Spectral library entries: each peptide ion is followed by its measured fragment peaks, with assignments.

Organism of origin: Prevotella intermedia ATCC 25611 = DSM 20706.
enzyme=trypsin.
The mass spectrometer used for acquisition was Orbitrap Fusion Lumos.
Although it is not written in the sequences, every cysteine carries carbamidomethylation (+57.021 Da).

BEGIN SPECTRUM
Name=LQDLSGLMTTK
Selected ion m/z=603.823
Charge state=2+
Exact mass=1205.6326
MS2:
86.10  377 (immonium L/I)
129.10  40 (y1-H2O)
130.09  22 (y1-NH3)
131.12  360
147.11  66 (y1)
185.09  23
201.12  37 (int. LS)
208.10  75
214.16  42 (a2)
225.12  202 (b2-NH3)
242.15  391 (b2)
244.09  123 (int. QD)
248.16  78 (y2)
258.15  29 (int. LSG)
340.15  86 (b3-NH3)
349.21  186 (y3)
357.18  329 (b3)
373.17  24 (int. DLSG)
442.27  21
458.26  34
466.19  28
480.25  165 (y4)
486.26  53
538.28  171 (y10-H2O++)
586.31  21
593.33  44 (y5)
597.29  28 (b6-NH3)
617.30  28
630.42  26
650.36  247 (y6)
700.33  24
718.35  26
719.37  33 (y7-H2O)
737.39  482 (y7)
850.47  247 (y8)
880.52  22
947.49  52 (y9-H2O)
965.50  999 (y9)
1076.53  191 (y10-NH3)
1093.56  70 (y10)
END SPECTRUM
Certainty: very high

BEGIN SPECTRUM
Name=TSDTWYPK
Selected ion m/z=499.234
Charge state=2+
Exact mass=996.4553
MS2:
84.04  54
84.08  31 (immonium K-NH3)
98.06  42
116.07  150
129.10  82 (y1-H2O)
130.09  31 (y1-NH3)
136.08  25 (immonium Y)
143.08  157
145.06  49
147.11  123 (y1)
159.09  174 (immonium W)
161.09  637 (a2)
171.08  83 (b2-H2O)
189.09  321 (b2)
203.07  30 (int. SD)
217.08  34 (int. DT)
226.16  127 (y2-H2O)
244.17  999 (y2)
286.10  100 (b3-H2O)
288.13  79 (int. TW)
304.11  75 (b3)
322.16  28
385.15  163 (int. DTW-H2O)
387.15  28 (b4-H2O)
403.16  138 (int. DTW)
405.16  32 (b4)
407.23  285 (y3)
439.71  27 (y7-H2O++)
468.22  49
472.18  68
490.19  46 (int. SDTW)
566.23  24 (int. DTWY)
593.31  107 (y4)
635.25  28
653.26  24
694.36  179 (y5)
791.37  36 (y6-H2O)
809.38  337 (y6)
878.40  40 (y7-H2O)
896.42  213 (y7)
END SPECTRUM
Certainty: very high

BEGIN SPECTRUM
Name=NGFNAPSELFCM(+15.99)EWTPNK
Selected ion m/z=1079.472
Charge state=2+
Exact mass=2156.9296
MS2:
120.08  434 (immonium F)
147.11  107 (y1)
172.07  352 (b2)
212.10  192 (int. PN)
261.16  223 (y2)
262.12  145 (int. FN)
274.12  203
296.12  113 (int. PSE-H2O)
301.13  123 (b3-H2O)
302.11  150 (b3-NH3)
314.13  164 (int. PSE)
319.14  762 (b3)
329.12  106
345.16  138
358.21  999 (y3)
416.16  175 (b4-NH3)
427.22  158 (int. PSEL)
433.18  221 (b4)
442.17  587
459.20  193
459.26  377 (y4)
470.17  168
487.19  304 (b5-NH3)
504.22  404 (b5)
574.29  123 (int. PSELF)
645.34  155 (y5)
734.32  102 (int. PSELFC)
774.38  108 (y6)
827.87  101 (y13++)
1010.40  145
1017.44  142 (y8-CH4SO)
1082.45  112
1164.51  193 (y9-CH4SO)
1228.51  246 (y9)
1277.60  147 (y10-CH4SO)
1297.52  153
1341.60  108 (y10)
1470.65  119 (y11)
1590.72  591 (y13-CH4SO)
1654.72  460 (y13)
END SPECTRUM
Certainty: very high

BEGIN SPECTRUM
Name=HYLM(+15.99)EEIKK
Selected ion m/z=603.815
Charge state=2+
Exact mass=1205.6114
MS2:
86.10  56 (immonium L/I)
110.07  816 (immonium H)
129.10  999 (y1-H2O)
130.09  144 (y1-NH3)
138.07  95
147.11  299 (y1)
242.19  80 (int. IK)
257.20  82 (y2-H2O)
273.13  626 (a2)
275.21  319 (y2)
301.13  779 (b2)
388.29  156 (y3)
396.20  168 (b3-H2O)
414.21  132 (b3)
517.34  57 (y4)
519.21  102 (int. LM(+15.99)EE)
540.27  60
561.25  73 (b4)
562.81  63
563.31  69
571.81  586 (precursor-CH4SO++)
572.32  765 (precursor-CH4SO++ isotope)
594.81  116 (precursor-H2O++)
595.31  124 (precursor-H2O++ isotope)
682.28  60
690.29  108 (b5)
729.41  89 (y6-CH4SO)
755.34  176 (b6-CH4SO)
793.41  82 (y6)
819.33  325 (b6)
840.42  56
842.50  313 (y7-CH4SO)
868.42  163 (b7-CH4SO)
904.42  77 (a7)
905.43  85 (a7 isotope)
906.50  291 (y7)
932.42  228 (b7)
1005.56  219 (y8-CH4SO)
1069.56  194 (y8)
1070.56  222 (y8 isotope)
END SPECTRUM
Certainty: very high